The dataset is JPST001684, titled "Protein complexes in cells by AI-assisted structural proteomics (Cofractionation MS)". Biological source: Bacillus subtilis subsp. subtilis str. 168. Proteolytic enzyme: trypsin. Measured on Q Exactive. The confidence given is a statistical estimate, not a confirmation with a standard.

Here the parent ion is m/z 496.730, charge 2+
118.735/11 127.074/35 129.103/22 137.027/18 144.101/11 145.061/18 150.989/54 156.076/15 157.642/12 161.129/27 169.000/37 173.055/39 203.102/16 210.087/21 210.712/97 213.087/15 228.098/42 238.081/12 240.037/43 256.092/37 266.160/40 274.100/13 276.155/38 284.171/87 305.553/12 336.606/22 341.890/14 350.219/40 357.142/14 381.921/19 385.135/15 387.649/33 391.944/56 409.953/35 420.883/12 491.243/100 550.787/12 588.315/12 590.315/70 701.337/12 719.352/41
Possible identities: no peptide assigned